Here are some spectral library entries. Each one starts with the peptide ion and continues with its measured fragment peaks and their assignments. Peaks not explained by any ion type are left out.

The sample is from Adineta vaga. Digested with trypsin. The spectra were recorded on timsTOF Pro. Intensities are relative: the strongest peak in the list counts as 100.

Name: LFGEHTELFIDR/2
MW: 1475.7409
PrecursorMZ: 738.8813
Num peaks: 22
233.165 16 a2+
290.146 13 y2+
318.183 9 b3+
447.236 8 y7++
515.772 55 y8++
550.296 26 y4+
556.289 23 a5+
584.285 66 b5+
599.805 14 y10-H2O++
608.803 76 y10++
663.382 41 y5+
667.313 20 b6-H2O+
673.332 28 y11-H2O++
682.335 93 y11++
685.331 19 b6+
729.874 40 precursor-H2O++
730.372 60 precursor-NH3++
774.414 8 y6-H2O+
792.429 62 y6+
893.471 100 y7+
1030.530 25 y8+
1216.599 37 y10+
How sure: very high, 99%

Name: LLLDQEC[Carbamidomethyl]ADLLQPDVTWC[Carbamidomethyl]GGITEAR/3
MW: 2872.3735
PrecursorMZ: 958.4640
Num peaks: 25
413.205 12 int(PDVT)
476.246 18 y4+
525.252 6 y9++
525.749 6 y9++ 13C
526.247 6 y9++ 13C2
575.769 6 y10++
646.352 9 y6+
695.373 5 b6-NH3+
703.373 39 y7+
712.376 26 b6+
731.343 100 y13++
759.309 6 int(PDVTWC[Carbamidomethyl])
786.373 8 y14-H2O++
795.378 18 y14++
795.874 24 y14++ 13C
842.904 6 y15-H2O++
863.405 47 y8+
943.449 10 b8+
1049.492 23 y9+
1058.486 23 b9+
1150.536 25 y10+
1171.571 22 b10+
1266.633 6 b11-H2O+
1284.643 14 b11+
1412.703 13 b12+
How sure: very high, 99%

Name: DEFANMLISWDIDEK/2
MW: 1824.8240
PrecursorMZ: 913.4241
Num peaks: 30
245.077 12 b2+
333.155 5 int(FAN)
391.183 22 y3+
392.147 30 b3+
463.183 19 b4+
464.196 5 int(FANM)
504.269 11 y4+
560.198 11 b5-NH3+
577.225 14 b5+
619.296 35 y5+
691.239 14 b6-NH3+
708.265 59 b6+
791.382 6 y13++
791.891 7 y13++ 13C
803.344 5 b7-H2O+
804.324 28 b7-NH3+
805.375 31 y6+
821.346 24 b7+
874.392 6 y7-H2O+
892.402 100 y7+
904.913 4 precursor-NH3++
917.411 14 b8-NH3+
934.432 17 b8+
1005.490 63 y8+
1021.459 6 b9+
1118.571 41 y9+
1249.615 13 y10+
1250.615 15 y10+ 13C
1363.650 14 y11+
1434.685 7 y12+
How sure: very high, 99%

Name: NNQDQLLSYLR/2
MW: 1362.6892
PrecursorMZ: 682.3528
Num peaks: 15
451.269 30 y3+
472.180 18 b4+
538.298 100 y4+
600.240 12 b5+
651.385 82 y5+
673.845 29 precursor-NH3++
674.346 42 precursor-NH3++ 13C
696.285 10 b6-NH3+
764.465 61 y6+
875.492 13 y7-NH3+
892.525 22 y7+
990.522 54 y8-NH3+
1007.556 44 y8+
1118.591 12 y9-NH3+
1135.605 34 y9+
How sure: very high, 99%